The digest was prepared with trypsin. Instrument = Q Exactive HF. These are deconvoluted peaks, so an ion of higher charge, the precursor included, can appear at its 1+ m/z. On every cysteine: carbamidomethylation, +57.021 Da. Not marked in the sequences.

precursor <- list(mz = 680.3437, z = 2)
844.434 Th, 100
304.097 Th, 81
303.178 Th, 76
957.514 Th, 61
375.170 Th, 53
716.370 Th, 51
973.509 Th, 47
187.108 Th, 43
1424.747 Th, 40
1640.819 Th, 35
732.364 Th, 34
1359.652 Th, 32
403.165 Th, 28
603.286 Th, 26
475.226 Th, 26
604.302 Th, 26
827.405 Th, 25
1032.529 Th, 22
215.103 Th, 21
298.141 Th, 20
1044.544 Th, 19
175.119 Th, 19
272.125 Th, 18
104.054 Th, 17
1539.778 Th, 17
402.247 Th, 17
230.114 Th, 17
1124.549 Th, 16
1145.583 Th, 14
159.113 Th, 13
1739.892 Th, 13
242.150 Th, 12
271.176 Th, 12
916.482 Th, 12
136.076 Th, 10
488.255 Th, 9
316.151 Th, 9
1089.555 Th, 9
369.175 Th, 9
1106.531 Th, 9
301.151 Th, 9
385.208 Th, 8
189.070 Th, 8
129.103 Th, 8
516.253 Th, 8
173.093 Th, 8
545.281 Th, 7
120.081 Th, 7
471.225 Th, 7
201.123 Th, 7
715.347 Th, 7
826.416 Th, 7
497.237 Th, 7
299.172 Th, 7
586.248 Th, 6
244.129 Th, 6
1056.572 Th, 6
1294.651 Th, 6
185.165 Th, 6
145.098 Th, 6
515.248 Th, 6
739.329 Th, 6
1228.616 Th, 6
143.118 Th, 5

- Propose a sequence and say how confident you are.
  MGDVIQLQGDQR (0.90)

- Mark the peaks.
  844.43 = y7; 304.10 = b3; 303.18 = y2; 957.51 = y8; 375.17 = a4; 716.37 = y6; 187.11 = DV-28 internal; 403.17 = b4; 603.29 = y5; 475.23 = y4; 827.41 = y7-17; 215.10 = DV internal; 175.12 = y1; 272.13 = GDV internal; 104.05 = M immonium; 242.15 = IQ internal; 488.26 = a5; 385.21 = GDVI internal; 189.07 = b2; 516.25 = b5; 826.42 = y7-18; 299.17 = LQG internal; 1056.57 = y9

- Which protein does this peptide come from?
  SUI1 domain-containing protein (SMACR_05425, A0A8S8ZEB6), residues 190 to 201.

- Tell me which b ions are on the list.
  b2, b3, b4 and b5.

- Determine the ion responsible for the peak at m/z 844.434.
  The ion y7 gives the peak at m/z 844.434; it corresponds to the last 7 residues (QLQGDQR), charge 1+.

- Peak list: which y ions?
  y1, y2, y4, y5, y6, y7, y8 and y9.